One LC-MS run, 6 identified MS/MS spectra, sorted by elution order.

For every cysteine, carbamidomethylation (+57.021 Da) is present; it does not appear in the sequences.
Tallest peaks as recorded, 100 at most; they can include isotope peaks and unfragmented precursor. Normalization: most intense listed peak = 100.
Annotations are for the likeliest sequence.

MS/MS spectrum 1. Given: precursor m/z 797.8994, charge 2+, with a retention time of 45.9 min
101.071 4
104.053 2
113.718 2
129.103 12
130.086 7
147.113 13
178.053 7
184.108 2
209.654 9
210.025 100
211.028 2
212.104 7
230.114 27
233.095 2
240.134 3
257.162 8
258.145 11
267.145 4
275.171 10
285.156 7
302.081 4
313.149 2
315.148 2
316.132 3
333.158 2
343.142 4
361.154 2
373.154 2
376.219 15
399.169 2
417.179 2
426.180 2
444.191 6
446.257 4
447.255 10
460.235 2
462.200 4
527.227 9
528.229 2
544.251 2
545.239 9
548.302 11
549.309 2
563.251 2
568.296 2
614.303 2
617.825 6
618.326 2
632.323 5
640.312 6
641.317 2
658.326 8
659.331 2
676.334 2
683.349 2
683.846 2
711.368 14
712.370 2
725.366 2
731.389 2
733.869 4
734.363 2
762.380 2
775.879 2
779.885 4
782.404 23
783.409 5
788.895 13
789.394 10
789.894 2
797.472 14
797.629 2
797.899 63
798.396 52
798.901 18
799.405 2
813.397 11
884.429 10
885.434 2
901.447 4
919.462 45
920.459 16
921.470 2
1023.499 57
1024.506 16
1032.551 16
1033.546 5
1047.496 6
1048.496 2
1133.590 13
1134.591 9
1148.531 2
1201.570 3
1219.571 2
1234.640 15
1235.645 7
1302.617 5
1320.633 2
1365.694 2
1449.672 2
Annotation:
* 147.113 = y1+
* 275.171 = y2+
* 376.219 = y3+
* 447.255 = y4+
* 548.302 = y5+
* 711.368 = y6+
* 782.404 = y7+
* 919.462 = y8+
* 460.235 = y8++
* 1032.551 = y9+
* 1133.590 = y10+
* 1234.640 = y11+
* 617.825 = y11++
* 1365.694 = y12+
* 683.349 = y12++
* 733.869 = y13++
* 762.380 = y14++
* 230.114 = b3+
* 361.154 = b4+
* 462.200 = b5+
* 563.251 = b6+
* 676.334 = b7+
* 813.397 = b8+
* 884.429 = b9+
* 1047.496 = b10+
* 1148.531 = b11+
* 1219.571 = b12+
* 1320.633 = b13+
* 129.103 = y1-H2O+
* 130.086 = y1-NH3+
* 257.162 = y2-H2O+
* 258.145 = y2-NH3+
* 901.447 = y8-H2O+
* 725.366 = y13-NH3++
* 212.104 = b3-H2O+
* 343.142 = b4-H2O+
* 444.191 = b5-H2O+
* 545.239 = b6-H2O+
* 658.326 = b7-H2O+
* 1201.570 = b12-H2O+
* 1302.617 = b13-H2O+
* 101.071 = a2+
* 333.158 = a4+
* 788.895 = p-H2O++
* 797.899 = p++
* 233.095 = internal TM
* 104.053 = imm. M
* 549.309 = y5+ isotope
* 618.326 = y11++ isotope
* 659.331 = b7-H2O+ isotope
* 683.846 = y12++ isotope
* 712.370 = y6+ isotope
* 783.409 = y7+ isotope
* 789.394 = p-H2O++ isotope
* 789.894 = p-H2O++ 2nd isotope
* 798.396 = p++ isotope
* 798.901 = p++ 2nd isotope
* 799.405 = p++ 3rd isotope
* 885.434 = b9+ isotope
* 920.459 = y8+ isotope
* 921.470 = y8+ 2nd isotope
* 1033.546 = y9+ isotope
* 1048.496 = b10+ isotope
* 1134.591 = y10+ isotope
* 1235.645 = y11+ isotope
Best candidate: AGTMTTIHAYTATQK, probability 99%
Intensity explained: 67%

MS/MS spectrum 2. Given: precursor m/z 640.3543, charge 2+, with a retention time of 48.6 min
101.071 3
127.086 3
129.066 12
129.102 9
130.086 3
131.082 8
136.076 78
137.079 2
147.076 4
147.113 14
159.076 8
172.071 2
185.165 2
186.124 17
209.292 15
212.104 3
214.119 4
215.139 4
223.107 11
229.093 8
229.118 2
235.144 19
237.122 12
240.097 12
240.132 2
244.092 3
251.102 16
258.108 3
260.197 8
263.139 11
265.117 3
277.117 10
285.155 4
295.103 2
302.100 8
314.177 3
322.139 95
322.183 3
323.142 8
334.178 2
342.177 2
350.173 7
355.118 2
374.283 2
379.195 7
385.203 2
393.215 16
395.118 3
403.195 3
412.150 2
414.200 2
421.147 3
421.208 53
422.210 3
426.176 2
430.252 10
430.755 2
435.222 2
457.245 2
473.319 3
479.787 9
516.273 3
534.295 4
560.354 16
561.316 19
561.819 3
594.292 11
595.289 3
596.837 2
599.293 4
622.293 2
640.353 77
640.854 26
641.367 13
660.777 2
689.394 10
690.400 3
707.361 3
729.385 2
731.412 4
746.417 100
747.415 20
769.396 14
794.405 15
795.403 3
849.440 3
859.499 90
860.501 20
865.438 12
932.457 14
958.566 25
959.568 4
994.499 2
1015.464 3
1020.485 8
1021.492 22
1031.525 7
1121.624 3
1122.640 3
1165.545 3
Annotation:
* 147.113 = y1+
* 473.319 = y4+
* 560.354 = y5+
* 689.394 = y6+
* 746.417 = y7+
* 859.499 = y8+
* 430.252 = y8++
* 958.566 = y9+
* 479.787 = y9++
* 1121.624 = y10+
* 561.316 = y10++
* 596.837 = y11++
* 159.076 = b2+
* 322.139 = b3+
* 421.208 = b4+
* 534.295 = b5+
* 129.102 = y1-H2O+
* 130.086 = y1-NH3+
* 729.385 = y7-NH3+
* 403.195 = b4-H2O+
* 131.082 = a2+
* 393.215 = a4+
* 640.353 = p++
* 235.144 = internal YV-CO
* 263.139 = internal YV
* 334.178 = internal AYV
* 136.076 = imm. Y
* 137.079 = imm. Y isotope
* 323.142 = b3+ isotope
* 422.210 = b4+ isotope
* 430.755 = y8++ isotope
* 561.819 = y10++ isotope
* 640.854 = p++ isotope
* 690.400 = y6+ isotope
* 747.415 = y7+ isotope
* 860.501 = y8+ isotope
* 959.568 = y9+ isotope
Best candidate: SAYVIGESGLRK, probability 99%
Intensity explained: 68%

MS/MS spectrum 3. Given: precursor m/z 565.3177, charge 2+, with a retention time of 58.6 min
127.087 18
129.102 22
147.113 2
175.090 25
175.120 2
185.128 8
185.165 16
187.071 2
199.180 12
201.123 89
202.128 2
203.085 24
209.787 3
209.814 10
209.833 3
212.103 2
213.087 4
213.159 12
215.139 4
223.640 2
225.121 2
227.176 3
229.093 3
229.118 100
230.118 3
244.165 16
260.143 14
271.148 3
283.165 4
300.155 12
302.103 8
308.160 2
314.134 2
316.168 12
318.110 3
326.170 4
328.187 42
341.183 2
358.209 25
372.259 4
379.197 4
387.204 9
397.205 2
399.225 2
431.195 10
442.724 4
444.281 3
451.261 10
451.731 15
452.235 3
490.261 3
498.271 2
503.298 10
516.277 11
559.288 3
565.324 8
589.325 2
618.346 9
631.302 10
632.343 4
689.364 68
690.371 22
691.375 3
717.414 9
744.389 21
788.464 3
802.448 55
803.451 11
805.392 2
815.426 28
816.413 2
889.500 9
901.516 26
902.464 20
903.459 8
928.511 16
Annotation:
* 147.113 = y1+
* 244.165 = y2+
* 372.259 = y3+
* 503.298 = y4+
* 632.343 = y5+
* 689.364 = y6+
* 802.448 = y7+
* 901.516 = y8+
* 451.261 = y8++
* 229.118 = b2+
* 328.187 = b3+
* 129.102 = y1-H2O+
* 308.160 = y5-NH3++
* 201.123 = a2+
* 185.165 = internal IV-CO
* 187.071 = internal GE
* 213.159 = internal IV
* 260.143 = internal MK
* 300.155 = internal LGE
* 318.110 = internal GEM
* 399.225 = internal VLGE
* 431.195 = internal LGEM
* 202.128 = a2+ isotope
* 690.371 = y6+ isotope
* 691.375 = y6+ 2nd isotope
* 803.451 = y7+ isotope
Best candidate: DIVLGEMKPK, probability 99%
Intensity explained: 59%
Probably mixed in: AMIALDGTPNK [z=2] - b2+ 203.085, b3+ 316.168, y3+ 358.209, b4+ 387.204, y5+ 516.277, y6+ 631.302, y7+ 744.389, y8+ 815.426, y9+ 928.511

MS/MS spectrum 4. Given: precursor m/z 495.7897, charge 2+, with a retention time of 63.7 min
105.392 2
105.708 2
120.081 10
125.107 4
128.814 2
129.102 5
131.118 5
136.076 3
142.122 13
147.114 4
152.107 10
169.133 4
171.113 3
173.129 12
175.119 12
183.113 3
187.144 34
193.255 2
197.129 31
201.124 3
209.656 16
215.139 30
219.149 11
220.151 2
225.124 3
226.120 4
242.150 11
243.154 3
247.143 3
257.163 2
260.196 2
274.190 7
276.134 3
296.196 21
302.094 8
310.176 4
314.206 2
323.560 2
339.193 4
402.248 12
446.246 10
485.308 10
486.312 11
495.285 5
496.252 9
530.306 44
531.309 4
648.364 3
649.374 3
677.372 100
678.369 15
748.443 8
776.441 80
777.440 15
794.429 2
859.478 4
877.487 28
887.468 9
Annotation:
* 175.119 = y1+
* 274.190 = y2+
* 402.248 = y3+
* 530.306 = y4+
* 677.372 = y5+
* 339.193 = y5++
* 776.441 = y6+
* 877.487 = y7+
* 215.139 = b2+
* 314.206 = b3+
* 257.163 = y2-NH3+
* 859.478 = y7-H2O+
* 197.129 = b2-H2O+
* 296.196 = b3-H2O+
* 187.144 = a2+
* 173.129 = internal TV-CO
* 183.113 = internal TV-H2O
* 201.124 = internal TV
* 219.149 = internal VF-CO
* 247.143 = internal VF
* 276.134 = internal FQ
* 120.081 = imm. F
* 220.151 = internal VF-CO isotope
* 531.309 = y4+ isotope
* 777.440 = y6+ isotope
Best candidate: LTVFQQVR, probability 99%
Intensity explained: 71%

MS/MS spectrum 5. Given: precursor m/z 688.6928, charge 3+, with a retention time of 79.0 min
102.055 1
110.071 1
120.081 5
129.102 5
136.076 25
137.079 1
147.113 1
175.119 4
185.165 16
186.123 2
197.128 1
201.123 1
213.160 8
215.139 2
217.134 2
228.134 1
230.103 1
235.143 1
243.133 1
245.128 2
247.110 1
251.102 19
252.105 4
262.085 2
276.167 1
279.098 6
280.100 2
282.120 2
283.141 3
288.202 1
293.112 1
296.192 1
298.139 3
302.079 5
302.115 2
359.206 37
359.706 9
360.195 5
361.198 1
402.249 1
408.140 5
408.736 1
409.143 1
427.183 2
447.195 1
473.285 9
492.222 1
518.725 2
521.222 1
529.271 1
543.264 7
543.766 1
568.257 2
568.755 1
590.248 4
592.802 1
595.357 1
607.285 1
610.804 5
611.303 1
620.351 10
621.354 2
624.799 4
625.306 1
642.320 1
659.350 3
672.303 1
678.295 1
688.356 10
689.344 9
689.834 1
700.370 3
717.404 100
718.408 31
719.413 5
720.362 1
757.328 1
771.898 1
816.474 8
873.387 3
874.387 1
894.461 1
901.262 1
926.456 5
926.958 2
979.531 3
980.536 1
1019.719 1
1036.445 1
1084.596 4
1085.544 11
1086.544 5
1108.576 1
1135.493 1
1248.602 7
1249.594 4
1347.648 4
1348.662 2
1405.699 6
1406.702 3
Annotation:
* 175.119 = y1+
* 288.202 = y2+
* 402.249 = y3+
* 473.285 = y4+
* 620.351 = y5+
* 717.404 = y6+
* 359.206 = y6++
* 816.474 = y7+
* 408.736 = y7++
* 979.531 = y8+
* 1108.576 = y9+
* 1405.699 = y12+
* 926.456 = y16++
* 213.160 = b2+
* 360.195 = b3+
* 659.350 = b6+
* 1085.544 = b10+
* 543.264 = b10++
* 1248.602 = b11+
* 624.799 = b11++
* 1347.648 = b12+
* 700.370 = y6-NH3+
* 610.804 = y10-NH3++
* 894.461 = y16-CH4SO++
* 595.357 = b6-CH4SO+
* 642.320 = b6-NH3+
* 185.165 = a2+
* 186.123 = internal GK
* 197.128 = internal VP
* 217.134 = internal PF-CO
* 228.134 = internal NL
* 245.128 = internal PF
* 247.110 = internal VM(+15.99)
* 262.085 = internal M(+15.99)N
* 293.112 = internal EY
* 298.139 = internal PAE
* 427.183 = internal PAEE
* 521.222 = internal EEYV
* 590.248 = internal PAEEY
* 102.055 = imm. E
* 120.081 = imm. F
* 136.076 = imm. Y
* 137.079 = imm. Y isotope
* 359.706 = y6++ isotope
* 361.198 = b3+ isotope
* 543.766 = b10++ isotope
* 611.303 = y10-NH3++ isotope
* 621.354 = y5+ isotope
* 625.306 = b11++ isotope
* 718.408 = y6+ isotope
* 719.413 = y6+ 2nd isotope
* 926.958 = y16++ isotope
* 980.536 = y8+ isotope
* 1086.544 = b10+ isotope
* 1348.662 = b12+ isotope
* 1406.702 = y12+ isotope
Best candidate: IVM(+15.99)NGKPAEEYVPFANLR, probability 99%
Intensity explained: 77%

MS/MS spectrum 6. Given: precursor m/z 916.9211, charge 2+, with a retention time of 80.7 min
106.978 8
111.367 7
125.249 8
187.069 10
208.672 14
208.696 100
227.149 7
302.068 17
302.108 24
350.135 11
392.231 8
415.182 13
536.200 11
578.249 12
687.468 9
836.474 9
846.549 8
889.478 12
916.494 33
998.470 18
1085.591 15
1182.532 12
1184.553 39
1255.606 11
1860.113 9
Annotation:
* 998.470 = y9+
* 1184.553 = y10+
* 1255.606 = y11+
* 187.069 = b2+
* 415.182 = b4+
* 578.249 = b5+
* 350.135 = internal DYA
Best candidate: ADIDYAWTEAQTTYGK, probability 90%
Intensity explained: 27%

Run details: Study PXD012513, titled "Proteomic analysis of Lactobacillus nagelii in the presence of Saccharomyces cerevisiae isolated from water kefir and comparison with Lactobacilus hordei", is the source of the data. Sample details: organism: Liquorilactobacillus hordei; strain: TMW 1.1822; material: whole culture cells; treatment: none (single culture); time: 10 hour; medium: water kefir medium. Cleavage enzyme: trypsin. Run on Q Exactive HF, fragmented with HCD.